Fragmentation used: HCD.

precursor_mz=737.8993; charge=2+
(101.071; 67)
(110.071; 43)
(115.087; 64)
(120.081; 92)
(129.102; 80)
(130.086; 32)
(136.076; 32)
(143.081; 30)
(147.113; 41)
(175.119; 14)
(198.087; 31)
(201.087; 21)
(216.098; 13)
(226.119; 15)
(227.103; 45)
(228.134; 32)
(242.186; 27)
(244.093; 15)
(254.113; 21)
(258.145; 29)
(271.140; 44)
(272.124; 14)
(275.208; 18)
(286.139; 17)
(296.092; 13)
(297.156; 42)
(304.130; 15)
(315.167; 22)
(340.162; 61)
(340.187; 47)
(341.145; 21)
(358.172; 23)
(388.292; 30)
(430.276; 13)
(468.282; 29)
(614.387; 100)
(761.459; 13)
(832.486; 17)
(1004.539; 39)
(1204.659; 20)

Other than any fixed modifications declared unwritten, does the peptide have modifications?
Modified: yes (carbamylation on the N-terminus).

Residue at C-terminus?
K = lysine.

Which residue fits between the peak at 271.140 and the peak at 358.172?
Between the peaks lies a gap of 87.032, matching serine (S), for which the residue mass is 87.032.

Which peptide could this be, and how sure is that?
[Carbamyl]-VQSLGDAFPELKK
Probability: 99%
Also possible: none found

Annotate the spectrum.
101.071 is imm. Q | 115.087 is a1 | 120.081 is imm. F | 129.102 is y1-H2O | 130.086 is y1-NH3 | 143.081 is b1 | 147.113 is y1 | 198.087 is internal QS-H2O | 216.098 is internal QS | 227.103 is internal PE | 242.186 is internal LK | 244.093 is internal GDA | 254.113 is b2-NH3 | 258.145 is internal SLG | 271.140 is b2 | 275.208 is y2 | 286.139 is internal LGD | 340.162 is b3-H2O | 340.187 is internal PEL | 341.145 is b3-NH3 | 358.172 is b3 | 388.292 is y3 | 468.282 is internal PELK | 614.387 is y5 | 761.459 is y6 | 832.486 is y7 | 1004.539 is y9 | 1204.659 is y11

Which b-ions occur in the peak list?
b1, b2 and b3.

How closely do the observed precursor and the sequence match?
m/z calculated: 737.8986. Resulting error: +0.9 ppm.

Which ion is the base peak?
You are looking at y5 at m/z 614.387, which corresponds to the last 5 residues (PELKK), charge 1+.